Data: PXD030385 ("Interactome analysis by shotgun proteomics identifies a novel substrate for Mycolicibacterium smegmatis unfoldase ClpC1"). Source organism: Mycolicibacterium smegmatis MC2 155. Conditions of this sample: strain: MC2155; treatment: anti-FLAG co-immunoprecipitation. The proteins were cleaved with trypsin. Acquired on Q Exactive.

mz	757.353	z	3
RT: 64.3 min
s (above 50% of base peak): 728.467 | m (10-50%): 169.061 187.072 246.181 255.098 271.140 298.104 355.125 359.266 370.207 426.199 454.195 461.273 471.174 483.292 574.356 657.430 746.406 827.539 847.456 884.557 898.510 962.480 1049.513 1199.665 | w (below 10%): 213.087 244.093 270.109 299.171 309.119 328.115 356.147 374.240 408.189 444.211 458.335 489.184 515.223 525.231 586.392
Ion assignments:
| m/z | ion |
|---|---|
| 246.181 | y2 +VK |
| 374.240 | y4 +GA |
| 461.273 | y5 +S |
| 574.356 | y6 +L |
| 746.406 | y8 +GD |
| 847.456 | y9 +T |
| 962.480 | y10 +D |
| 1049.513 | y11 +S |
| 489.184 | b4 |
| 255.098 | b2-H2O |
| 356.147 | b3-H2O |
| 471.174 | b4-H2O |
ID: [+42.0106]-TETDLFTADNASDTGDLSGAVK
Chance of being right: 90%
Close rivals: none close
Elemental formula: C94H148N24O41
Calculated monoisotopic mass: 2269.0234 Da
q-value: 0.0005
Source protein: Transcription termination factor Rho (rho, I7G6F1)
Location: 23-44
Measured neutral mass: 2269.037 Da
Residues whose order the peaks leave open: T1-D4, L5-A11, G15-D16, G19-A20, V21-K22